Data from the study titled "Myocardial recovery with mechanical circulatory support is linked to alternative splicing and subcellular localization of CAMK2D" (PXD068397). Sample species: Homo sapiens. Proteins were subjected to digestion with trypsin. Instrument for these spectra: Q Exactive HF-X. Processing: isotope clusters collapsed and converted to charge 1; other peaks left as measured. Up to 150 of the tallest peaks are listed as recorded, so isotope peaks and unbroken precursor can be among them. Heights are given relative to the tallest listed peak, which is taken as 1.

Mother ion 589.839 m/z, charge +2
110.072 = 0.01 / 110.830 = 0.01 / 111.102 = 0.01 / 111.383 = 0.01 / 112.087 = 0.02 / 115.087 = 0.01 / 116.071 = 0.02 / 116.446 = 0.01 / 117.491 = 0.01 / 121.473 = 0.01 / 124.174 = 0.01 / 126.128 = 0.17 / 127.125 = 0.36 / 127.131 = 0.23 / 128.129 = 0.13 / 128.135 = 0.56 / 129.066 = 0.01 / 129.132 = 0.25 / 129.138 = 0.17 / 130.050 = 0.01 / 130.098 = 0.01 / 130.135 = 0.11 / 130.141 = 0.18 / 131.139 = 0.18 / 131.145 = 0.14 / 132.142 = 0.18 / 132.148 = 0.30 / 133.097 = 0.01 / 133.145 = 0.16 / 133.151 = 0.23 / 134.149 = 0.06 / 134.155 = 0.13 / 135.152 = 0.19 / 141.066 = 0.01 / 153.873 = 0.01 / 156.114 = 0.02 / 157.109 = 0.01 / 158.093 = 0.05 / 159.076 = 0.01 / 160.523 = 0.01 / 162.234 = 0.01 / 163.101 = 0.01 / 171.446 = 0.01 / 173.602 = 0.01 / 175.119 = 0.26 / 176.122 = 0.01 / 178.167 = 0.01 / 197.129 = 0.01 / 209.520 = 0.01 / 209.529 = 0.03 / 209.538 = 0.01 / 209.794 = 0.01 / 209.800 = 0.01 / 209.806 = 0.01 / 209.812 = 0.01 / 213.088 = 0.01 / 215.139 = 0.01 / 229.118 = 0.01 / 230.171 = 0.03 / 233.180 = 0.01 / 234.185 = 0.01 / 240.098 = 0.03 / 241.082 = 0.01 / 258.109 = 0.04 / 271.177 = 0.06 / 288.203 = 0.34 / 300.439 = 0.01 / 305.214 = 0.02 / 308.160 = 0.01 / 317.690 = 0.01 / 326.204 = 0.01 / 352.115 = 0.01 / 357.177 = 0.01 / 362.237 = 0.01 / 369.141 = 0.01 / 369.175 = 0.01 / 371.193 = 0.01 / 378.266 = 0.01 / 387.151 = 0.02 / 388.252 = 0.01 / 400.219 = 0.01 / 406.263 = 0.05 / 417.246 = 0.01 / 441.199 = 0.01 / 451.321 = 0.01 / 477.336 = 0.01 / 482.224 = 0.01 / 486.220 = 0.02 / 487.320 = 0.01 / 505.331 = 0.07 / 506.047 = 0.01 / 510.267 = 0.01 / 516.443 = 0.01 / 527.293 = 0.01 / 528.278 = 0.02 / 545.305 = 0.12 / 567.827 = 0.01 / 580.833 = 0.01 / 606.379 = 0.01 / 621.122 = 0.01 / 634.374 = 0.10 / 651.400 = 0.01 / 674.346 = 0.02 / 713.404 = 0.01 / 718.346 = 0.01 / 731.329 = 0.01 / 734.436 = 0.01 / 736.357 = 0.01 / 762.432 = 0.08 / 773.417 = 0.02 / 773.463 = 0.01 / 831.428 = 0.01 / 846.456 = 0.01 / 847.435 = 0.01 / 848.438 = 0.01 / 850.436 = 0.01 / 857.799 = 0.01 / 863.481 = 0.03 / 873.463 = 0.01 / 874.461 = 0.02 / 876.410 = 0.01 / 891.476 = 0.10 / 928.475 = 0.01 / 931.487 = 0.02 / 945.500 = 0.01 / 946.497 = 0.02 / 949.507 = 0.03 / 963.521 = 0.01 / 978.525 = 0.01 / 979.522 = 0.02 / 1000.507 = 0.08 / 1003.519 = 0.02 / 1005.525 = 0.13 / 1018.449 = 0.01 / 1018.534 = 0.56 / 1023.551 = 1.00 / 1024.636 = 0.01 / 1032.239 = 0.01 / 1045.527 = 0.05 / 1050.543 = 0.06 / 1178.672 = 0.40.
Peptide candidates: {"[TMTpro]-TVEQEIR": "99%"}
Calculated monoisotopic mass: 1177.6627 Da
Intensity explained: 68%
Cleavages seen: 6 of 6
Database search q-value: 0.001
Precursor neutral mass: 1177.663 Da
Fragment matches: immonium R-NH3 at 112.09; tag reporter at 126.13; tag reporter at 127.13; tag reporter at 127.13; tag reporter at 128.13; tag reporter at 128.14; tag reporter at 129.13; tag reporter at 129.14; tag reporter at 130.14; tag reporter at 130.14; tag reporter at 131.14; tag reporter at 131.15; tag reporter at 132.14; tag reporter at 132.15; tag reporter at 133.15; tag reporter at 133.15; tag reporter at 134.15; tag reporter at 134.16; tag reporter at 135.15; y1-H2O at 157.11; y1-NH3 at 158.09; y1 at 175.12; y1 isotope at 176.12; y2-NH3 at 271.18; y2 at 288.20; cleaved tag at 305.21; VEQ internal at 357.18; EQE-H2O internal at 369.14; QEI internal at 371.19; a1 at 378.27; EQE internal at 387.15; y3-NH3 at 400.22; b1 at 406.26; y3 at 417.25; a2 at 477.34; VEQE internal at 486.22; b2-H2O at 487.32; b2 at 505.33; y4-H2O at 527.29; y4-NH3 at 528.28; y4 at 545.31; prec-H2O++ at 580.83; a3 at 606.38; b3 at 634.37; y5 at 674.35; a4 at 734.44; b4 at 762.43; y6 at 773.42; a5 at 863.48; b5-H2O at 873.46; b5 at 891.48; prec at 1178.67